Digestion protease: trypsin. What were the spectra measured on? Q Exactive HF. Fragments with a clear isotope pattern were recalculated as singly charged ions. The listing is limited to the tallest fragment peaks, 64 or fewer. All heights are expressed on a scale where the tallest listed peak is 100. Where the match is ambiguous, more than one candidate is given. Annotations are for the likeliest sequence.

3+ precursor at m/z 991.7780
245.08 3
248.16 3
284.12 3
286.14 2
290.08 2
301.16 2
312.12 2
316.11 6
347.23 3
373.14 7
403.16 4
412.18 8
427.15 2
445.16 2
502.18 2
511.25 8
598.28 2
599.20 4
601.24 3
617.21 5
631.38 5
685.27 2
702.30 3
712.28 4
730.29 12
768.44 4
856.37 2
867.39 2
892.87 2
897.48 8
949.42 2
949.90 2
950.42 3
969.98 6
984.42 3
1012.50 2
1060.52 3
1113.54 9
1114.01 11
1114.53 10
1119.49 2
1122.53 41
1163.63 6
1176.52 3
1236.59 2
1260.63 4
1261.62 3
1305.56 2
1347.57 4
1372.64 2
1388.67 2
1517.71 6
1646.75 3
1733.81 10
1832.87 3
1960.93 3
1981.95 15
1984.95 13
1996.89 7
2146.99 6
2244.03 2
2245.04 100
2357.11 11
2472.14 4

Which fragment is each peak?
248.16 → y2 +TK
347.23 → y3 +V
631.38 → y6 +GNI
768.44 → y7 +H
897.48 → y8 +E
1012.50 → y9 +D
1113.54 → y10 +T
1260.63 → y11 +F
1388.67 → y12 +Q
1517.71 → y13 +E
1646.75 → y14 +E
1733.81 → y15 +S
867.39 → y15++
1832.87 → y16 +V
1960.93 → y17 +Q
2146.99 → y19 +GE
2244.03 → y20 +P
1122.53 → y20++
2357.11 → y21 +L
2472.14 → y22 +D
1236.59 → y22++
373.14 → b4
502.18 → b5 +E
617.21 → b6 +D
730.29 → b7 +L
1114.01 → y20-NH3++
599.20 → b6-H2O
712.28 → b7-H2O
1305.56 → b24-NH3++
702.30 → a7
245.08 → int. DE
284.12 → int. PGE
316.11 → int. DEA
412.18 → int. PGEQ
445.16 → int. DEAE
511.25 → int. PGEQV
598.28 → int. PGEQVS

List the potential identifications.
GDEAEDLPGEQVSEEQFTDEHGNIVTK
How sure: very strong

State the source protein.
Ankyrin-1a isoform X1 (ank1a, A0AC58JII7), residues 1928 to 1954.

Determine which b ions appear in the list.
b4, b5, b6 and b7.

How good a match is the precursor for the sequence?
Using the theoretical m/z of 991.7793, one obtains an error of -1.3 ppm.

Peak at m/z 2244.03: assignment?
Assignment for m/z 2244.03: y20, i.e. the last 20 residues (PGEQVSEEQFTDEHGNIVTK), charge 1+.